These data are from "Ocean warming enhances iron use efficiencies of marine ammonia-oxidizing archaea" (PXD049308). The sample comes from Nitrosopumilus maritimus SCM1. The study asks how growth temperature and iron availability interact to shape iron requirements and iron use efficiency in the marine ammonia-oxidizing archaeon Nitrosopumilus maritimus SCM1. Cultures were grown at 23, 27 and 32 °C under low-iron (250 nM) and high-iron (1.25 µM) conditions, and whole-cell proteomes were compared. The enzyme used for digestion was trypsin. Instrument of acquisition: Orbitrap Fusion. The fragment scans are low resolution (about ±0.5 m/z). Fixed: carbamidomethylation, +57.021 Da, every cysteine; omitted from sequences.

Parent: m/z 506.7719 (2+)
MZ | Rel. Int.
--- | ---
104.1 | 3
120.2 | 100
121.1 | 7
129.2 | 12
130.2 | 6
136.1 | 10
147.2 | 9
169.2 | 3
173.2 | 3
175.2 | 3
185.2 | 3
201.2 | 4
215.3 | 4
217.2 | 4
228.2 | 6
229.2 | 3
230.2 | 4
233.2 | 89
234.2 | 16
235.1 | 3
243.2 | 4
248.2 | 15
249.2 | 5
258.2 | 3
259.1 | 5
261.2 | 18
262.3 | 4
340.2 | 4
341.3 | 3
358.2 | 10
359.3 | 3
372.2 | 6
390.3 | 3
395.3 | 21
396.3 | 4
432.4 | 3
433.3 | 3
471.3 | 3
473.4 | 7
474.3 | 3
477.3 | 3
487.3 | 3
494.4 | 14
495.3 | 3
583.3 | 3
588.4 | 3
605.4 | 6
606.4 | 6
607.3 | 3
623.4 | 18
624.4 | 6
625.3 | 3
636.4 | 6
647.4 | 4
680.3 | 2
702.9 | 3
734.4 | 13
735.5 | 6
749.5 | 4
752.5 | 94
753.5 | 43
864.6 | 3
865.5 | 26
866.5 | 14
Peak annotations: y1-18 = 129.2; y1 = 147.2; y2-18 = 230.2; a2 = 233.2; b2-18 = 243.2; y2 = 248.2; b2 = 261.2; b3-18 = 372.2; b3 = 390.3; y3 = 395.3; y3 13C = 396.3; y4-17 = 477.3; y4 = 494.4; y4 13C = 495.3; y5-18 = 605.4; y5 = 623.4; y5 13C = 624.4; y6-18 = 734.4; y6 = 752.5; y6 13C = 753.5; y7 = 865.5; b7 = 866.5
Best candidate: FLEEVFTK - 99%
Elemental formula: C49H73N9O14
Calculated mass: 1011.5277 Da
Precursor error: +1.5 ppm
Bond coverage: 7 of 7
Observed mass: 1011.529 Da
Stretches of unproven order: none